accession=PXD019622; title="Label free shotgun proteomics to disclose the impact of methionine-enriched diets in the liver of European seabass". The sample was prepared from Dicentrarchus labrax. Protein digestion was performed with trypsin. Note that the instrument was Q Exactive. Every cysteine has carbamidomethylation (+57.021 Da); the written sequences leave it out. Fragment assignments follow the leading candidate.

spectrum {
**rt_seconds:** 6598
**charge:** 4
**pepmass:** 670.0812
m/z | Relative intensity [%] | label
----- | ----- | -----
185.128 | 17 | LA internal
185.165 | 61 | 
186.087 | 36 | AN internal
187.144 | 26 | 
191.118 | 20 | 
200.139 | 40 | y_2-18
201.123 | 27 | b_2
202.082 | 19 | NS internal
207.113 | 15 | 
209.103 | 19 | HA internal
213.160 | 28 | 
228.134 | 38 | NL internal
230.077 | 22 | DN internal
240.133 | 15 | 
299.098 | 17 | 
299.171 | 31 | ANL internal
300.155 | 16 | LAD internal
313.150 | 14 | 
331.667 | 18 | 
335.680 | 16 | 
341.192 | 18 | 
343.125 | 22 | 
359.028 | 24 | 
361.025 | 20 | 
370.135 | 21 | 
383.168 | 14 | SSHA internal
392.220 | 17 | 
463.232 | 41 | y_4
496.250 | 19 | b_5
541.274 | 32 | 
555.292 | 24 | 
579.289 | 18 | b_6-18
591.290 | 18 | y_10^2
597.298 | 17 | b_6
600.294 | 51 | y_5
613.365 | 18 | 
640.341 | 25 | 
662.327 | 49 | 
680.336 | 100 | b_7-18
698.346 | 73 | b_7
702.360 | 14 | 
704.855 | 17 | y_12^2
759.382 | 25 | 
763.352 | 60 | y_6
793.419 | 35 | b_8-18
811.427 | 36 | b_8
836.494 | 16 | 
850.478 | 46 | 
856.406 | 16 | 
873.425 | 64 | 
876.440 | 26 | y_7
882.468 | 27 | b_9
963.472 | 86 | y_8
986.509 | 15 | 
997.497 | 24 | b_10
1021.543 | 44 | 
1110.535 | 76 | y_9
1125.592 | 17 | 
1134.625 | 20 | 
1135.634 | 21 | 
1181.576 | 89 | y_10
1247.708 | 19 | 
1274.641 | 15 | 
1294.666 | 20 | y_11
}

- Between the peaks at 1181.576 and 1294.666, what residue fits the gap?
  Observed difference: 113.090. Matching residue: leucine or isoleucine (L/I). Residue mass: 113.084.

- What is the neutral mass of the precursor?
  (m/z − 1.00728) × 4 = 2676.296 Da.

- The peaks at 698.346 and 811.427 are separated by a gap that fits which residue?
  The spacing comes out at 113.081. That corresponds to leucine or isoleucine (L/I), residue mass 113.084.

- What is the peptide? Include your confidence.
  * LSSHATTLADNSANLAFSLYHNMAK: near certain

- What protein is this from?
  Serpin H1 (serpinh1b, A0A8C4E9L8), residues 23 to 47.

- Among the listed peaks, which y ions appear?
  y4, y5, y6, y7, y8, y9, y10, y11 and y12.

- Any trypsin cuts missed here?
  It has none.

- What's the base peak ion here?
  The annotation at m/z 680.336 is b_7-18, which stands for the first 7 residues (LSSHATT), charge 1+ after loss of water.